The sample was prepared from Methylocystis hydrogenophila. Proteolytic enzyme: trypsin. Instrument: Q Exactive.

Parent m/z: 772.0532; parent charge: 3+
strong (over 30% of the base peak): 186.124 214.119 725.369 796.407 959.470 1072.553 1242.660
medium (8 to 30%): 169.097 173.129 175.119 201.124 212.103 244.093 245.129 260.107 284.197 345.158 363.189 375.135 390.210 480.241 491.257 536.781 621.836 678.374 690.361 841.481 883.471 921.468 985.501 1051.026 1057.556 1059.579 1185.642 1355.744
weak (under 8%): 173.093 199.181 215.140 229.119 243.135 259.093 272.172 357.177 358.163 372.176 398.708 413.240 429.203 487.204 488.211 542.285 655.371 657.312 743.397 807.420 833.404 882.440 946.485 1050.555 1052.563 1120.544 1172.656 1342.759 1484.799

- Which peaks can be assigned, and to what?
  175.12 = y(1) +R, 390.21 = y(4) +SAG, 491.26 = y(5) +T, 725.37 = y(7) +PH, 363.19 = y(7)++, 796.41 = y(8) +A, 398.71 = y(8)++, 959.47 = y(9) +Y, 480.24 = y(9)++, 1072.55 = y(10) +I, 536.78 = y(10)++, 1185.64 = y(11) +L, 1242.66 = y(12) +G, 621.84 = y(12)++, 1355.74 = y(13) +L, 678.37 = y(13)++, 1484.80 = y(14) +E, 807.42 = y(15)++ +E, 921.47 = y(17)++ +DL, 985.50 = y(18)++ +Q, 1051.03 = y(19)++ +M, 214.12 = b(2) +NV, 345.16 = b(3) +M, 186.12 = a(2), 169.10 = internal AP, 201.12 = internal DL-CO, 215.14 = internal LE-CO, 229.12 = internal DL, 243.14 = internal LE, 244.09 = internal QD, 259.09 = internal EE, 260.11 = internal MQ, 284.20 = internal LGL, 357.18 = internal QDL, 358.16 = internal DLE, 372.18 = internal LEE, 375.14 = internal MQD, 413.24 = internal ELGL, 487.20 = internal DLEE

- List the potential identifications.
  1) NVMQDLEELGLIYAPHTSAGR (99%)

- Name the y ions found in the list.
  y1, y4, y5, y7, y8, y9, y10, y11, y12, y13, y14, y15, y17, y18 and y19.

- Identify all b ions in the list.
  b2 and b3.

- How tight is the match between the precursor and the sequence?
  We calculate m/z 772.0547, so the error is -2.0 ppm.

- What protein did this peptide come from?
  Heat-inducible transcription repressor HrcA (hrcA, A0ABX6EKB0, Methylocystis rosea), residues 60 to 80.